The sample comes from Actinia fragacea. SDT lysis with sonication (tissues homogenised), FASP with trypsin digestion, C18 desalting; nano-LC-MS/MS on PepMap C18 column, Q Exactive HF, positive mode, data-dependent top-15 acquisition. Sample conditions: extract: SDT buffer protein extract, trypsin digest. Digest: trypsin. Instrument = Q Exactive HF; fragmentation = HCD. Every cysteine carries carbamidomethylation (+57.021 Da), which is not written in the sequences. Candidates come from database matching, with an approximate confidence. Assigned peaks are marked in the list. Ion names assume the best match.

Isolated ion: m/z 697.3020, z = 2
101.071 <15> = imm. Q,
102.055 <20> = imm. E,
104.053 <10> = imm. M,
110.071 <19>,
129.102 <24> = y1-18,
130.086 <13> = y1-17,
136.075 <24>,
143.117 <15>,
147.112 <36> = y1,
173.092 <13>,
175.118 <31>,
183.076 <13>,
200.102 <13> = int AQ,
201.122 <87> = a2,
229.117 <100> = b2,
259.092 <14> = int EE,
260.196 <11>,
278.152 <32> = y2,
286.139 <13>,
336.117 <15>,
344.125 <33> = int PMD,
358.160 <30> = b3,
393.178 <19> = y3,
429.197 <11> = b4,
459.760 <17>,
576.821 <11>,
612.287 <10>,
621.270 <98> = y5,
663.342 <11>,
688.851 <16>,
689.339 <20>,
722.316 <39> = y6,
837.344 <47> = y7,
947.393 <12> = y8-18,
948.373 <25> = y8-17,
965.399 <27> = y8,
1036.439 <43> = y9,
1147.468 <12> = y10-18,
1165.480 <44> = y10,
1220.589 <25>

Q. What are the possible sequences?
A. VEEAQDTPMDMK, probability 0.99

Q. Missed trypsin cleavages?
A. No site was missed.